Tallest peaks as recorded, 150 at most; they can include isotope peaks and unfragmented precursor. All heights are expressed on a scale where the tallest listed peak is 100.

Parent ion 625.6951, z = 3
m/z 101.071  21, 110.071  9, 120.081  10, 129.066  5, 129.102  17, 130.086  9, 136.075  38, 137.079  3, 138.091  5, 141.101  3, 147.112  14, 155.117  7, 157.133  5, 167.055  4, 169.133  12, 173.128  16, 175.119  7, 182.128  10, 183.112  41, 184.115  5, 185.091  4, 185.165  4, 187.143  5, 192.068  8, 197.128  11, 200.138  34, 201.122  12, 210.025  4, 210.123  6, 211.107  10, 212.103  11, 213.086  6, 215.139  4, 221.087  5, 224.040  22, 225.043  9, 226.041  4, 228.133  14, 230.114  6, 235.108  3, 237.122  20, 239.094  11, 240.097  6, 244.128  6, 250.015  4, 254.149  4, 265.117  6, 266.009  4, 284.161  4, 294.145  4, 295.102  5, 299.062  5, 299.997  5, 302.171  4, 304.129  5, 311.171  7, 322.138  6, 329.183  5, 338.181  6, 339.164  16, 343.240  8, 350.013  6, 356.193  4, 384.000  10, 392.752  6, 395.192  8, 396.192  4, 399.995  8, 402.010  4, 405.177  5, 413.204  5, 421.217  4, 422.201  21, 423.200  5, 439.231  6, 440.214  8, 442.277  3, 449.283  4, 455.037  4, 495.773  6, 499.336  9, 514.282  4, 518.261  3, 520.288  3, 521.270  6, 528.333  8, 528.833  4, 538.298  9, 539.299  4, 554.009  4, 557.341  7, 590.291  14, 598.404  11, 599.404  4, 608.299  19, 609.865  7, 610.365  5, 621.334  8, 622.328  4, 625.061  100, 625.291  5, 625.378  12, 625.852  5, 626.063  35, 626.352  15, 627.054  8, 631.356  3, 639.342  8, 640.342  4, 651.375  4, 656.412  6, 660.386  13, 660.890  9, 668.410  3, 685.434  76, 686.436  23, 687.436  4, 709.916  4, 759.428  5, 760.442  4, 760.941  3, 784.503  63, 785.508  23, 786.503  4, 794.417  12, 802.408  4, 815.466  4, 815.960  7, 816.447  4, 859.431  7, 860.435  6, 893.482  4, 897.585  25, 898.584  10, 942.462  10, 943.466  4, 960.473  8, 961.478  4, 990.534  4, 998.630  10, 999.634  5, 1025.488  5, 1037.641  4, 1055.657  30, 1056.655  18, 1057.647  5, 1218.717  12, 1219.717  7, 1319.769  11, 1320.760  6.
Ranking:
#1 QVQTVTYGTLVSVRPVK: 99%
Mods: none | Molecular formula: C84H143N23O25 | Theoretical neutral mass: 1874.0625 Da | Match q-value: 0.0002 | Observed mass: 1874.063 Da
Assignments:
| m/z | ion |
|---|---|
| 101.071 | a1+ |
| 129.102 | y1-H2O+ |
| 130.086 | y1-NH3+ |
| 136.075 | Y immonium |
| 137.079 | Y immonium iso1 |
| 147.112 | y1+ |
| 169.133 | int(PV-CO) |
| 173.128 | int(TV-CO) |
| 183.112 | int(TV-H2O) |
| 184.115 | int(TV-H2O) iso1 |
| 187.143 | int(TL-CO) |
| 197.128 | int(PV) |
| 200.138 | a2+ |
| 201.122 | int(TV) |
| 210.123 | b2-H2O+ |
| 211.107 | b2-NH3+ |
| 212.103 | int(QT-H2O) |
| 215.139 | int(TL) |
| 228.133 | b2+ |
| 230.114 | int(QT) |
| 237.122 | int(TY-CO) |
| 265.117 | int(TY) |
| 284.161 | int(TVT-H2O) |
| 302.171 | int(TVT) |
| 304.129 | int(TYG-H2O) |
| 311.171 | int(VQT-H2O) |
| 322.138 | int(TYG) |
| 329.183 | int(VQT) |
| 338.181 | b3-H2O+ |
| 339.164 | b3-NH3+ |
| 343.240 | y3+ |
| 356.193 | b3+ |
| 392.752 | y7++ |
| 439.231 | b4-H2O+ |
| 440.214 | b4-NH3+ |
| 442.277 | int(VSVR) |
| 499.336 | y4+ |
| 528.333 | y10++ |
| 528.833 | y10++ iso1 |
| 538.298 | b5-H2O+ |
| 539.299 | b5-H2O+ iso1 |
| 598.404 | y5+ |
| 599.404 | y5+ iso1 |
| 609.865 | y11++ |
| 610.365 | y11++ iso1 |
| 639.342 | b6-H2O+ |
| 640.342 | b6-H2O+ iso1 |
| 651.375 | y12-H2O++ |
| 660.386 | y12++ |
| 660.890 | y12++ iso1 |
| 668.410 | y6-NH3+ |
| 685.434 | y6+ |
| 686.436 | y6+ iso1 |
| 687.436 | y6+ iso2 |
| 709.916 | y13++ |
| 760.442 | y14++ |
| 760.941 | y14++ iso1 |
| 784.503 | y7+ |
| 785.508 | y7+ iso1 |
| 802.408 | b7-H2O+ |
| 815.960 | y15-NH3++ |
| 859.431 | b8-H2O+ |
| 860.435 | b8-H2O+ iso1 |
| 897.585 | y8+ |
| 898.584 | y8+ iso1 |
| 960.473 | b9-H2O+ |
| 961.478 | b9-H2O+ iso1 |
| 998.630 | y9+ |
| 999.634 | y9+ iso1 |
| 1037.641 | y10-H2O+ |
| 1055.657 | y10+ |
| 1056.655 | y10+ iso1 |
| 1218.717 | y11+ |
| 1219.717 | y11+ iso1 |
| 1319.769 | y12+ |

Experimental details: Protease for the digest: trypsin. Tandem mass spectra were obtained on Q Exactive HF.